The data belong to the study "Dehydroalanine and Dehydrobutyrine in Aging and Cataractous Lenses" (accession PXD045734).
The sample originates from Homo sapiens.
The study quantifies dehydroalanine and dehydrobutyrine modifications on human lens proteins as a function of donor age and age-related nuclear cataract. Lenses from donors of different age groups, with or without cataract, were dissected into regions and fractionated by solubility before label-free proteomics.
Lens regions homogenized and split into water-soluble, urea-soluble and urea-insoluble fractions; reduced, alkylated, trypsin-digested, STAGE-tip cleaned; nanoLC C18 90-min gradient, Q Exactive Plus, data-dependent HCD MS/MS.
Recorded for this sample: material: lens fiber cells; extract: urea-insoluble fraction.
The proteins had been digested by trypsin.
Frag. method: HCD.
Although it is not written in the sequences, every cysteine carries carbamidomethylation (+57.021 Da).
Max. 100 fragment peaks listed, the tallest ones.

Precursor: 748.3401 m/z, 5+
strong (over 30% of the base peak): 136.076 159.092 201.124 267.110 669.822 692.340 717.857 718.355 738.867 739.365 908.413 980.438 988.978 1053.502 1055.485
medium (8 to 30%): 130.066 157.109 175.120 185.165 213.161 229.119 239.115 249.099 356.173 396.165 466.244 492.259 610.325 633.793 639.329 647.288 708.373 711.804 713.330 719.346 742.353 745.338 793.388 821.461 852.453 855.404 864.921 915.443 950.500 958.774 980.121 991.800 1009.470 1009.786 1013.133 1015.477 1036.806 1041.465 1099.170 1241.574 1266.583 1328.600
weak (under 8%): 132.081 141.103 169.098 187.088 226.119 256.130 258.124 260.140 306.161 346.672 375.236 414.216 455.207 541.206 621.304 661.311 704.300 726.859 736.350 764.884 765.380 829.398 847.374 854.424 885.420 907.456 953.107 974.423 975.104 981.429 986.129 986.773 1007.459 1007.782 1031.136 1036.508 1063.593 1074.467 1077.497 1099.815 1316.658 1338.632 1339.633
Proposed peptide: VEGGTWAVYERPNFAGYM(ox)YILPQGEYPEYQR plus a calcium ion in place of two protons (+37.947 Da), site not determined
Chance of being right: 0.25
Alternative assignments: VEGGTWAVYERP(ox)NFAGYMYILPQGEYPEYQR and a calcium ion in place of two protons (+37.947 Da), position not fixed by the fragments [0.05]; VEGGTW(ox)AVYERPNFAGYMYILPQGEYPEYQR + a calcium ion in place of two protons (+37.947 Da) (site open) [0.05]; other [0.65]
The doubt is over which residue is modified.
Neutral mass: 3736.664 Da
Explained peaks under the best match:
136.08 → imm. Y
157.11 → y(1)-H2O
159.09 → imm. W
175.12 → y(1)
201.12 → a(2)
229.12 → b(2)
346.67 → y(5)²⁺
466.24 → y(3)
633.79 → y(10)²⁺
692.34 → y(5)
855.40 → y(6)
1013.13 → y(24)³⁺
1036.81 → y(25)³⁺
1041.47 → y(8)
1266.58 → y(10)